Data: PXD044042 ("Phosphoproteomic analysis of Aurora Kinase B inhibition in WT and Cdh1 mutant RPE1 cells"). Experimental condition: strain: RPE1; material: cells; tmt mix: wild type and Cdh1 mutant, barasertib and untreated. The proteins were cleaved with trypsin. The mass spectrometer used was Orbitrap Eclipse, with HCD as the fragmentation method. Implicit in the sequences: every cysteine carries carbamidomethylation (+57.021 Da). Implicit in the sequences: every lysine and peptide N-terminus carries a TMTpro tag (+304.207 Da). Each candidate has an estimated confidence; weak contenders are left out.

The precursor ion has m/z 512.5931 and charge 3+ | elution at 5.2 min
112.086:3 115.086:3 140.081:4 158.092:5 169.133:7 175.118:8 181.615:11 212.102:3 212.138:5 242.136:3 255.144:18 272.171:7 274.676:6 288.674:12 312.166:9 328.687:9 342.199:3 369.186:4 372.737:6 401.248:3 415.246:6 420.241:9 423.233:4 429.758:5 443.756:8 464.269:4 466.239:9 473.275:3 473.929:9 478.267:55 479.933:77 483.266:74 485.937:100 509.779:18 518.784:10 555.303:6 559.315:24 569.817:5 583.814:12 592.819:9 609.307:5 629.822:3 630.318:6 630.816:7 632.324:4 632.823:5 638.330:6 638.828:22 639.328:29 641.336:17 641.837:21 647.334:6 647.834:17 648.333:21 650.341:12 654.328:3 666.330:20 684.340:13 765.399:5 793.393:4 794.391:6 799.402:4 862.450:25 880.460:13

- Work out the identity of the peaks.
  112.086  imm R-17
158.092  y1-17
175.118  y1
212.102  int PGG
242.136  y5^2+
255.144  y2-17
272.171  y2
288.674  b2^2+
312.166  y3-17
328.687  b3-17^2+
369.186  y4-17
415.246  b5^2+
420.241  b1
443.756  b6^2+
466.239  y5-17
478.267  b7-98^2+
479.933  precursor-98^3+
483.266  y5
509.779  y11-98^2+
555.303  b9-98^2+
559.315  b2-17
583.814  b10-98^2+
609.307  y7-98
666.330  y8-98
765.399  y9-98
862.450  y10-98

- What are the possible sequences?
  #1 DRPVGGS(+79.97)PGGPR, 99%

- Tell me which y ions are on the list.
  y1, y2 and y5.

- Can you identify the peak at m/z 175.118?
  m/z 175.118 is y1: the last residue (R), charge 1+.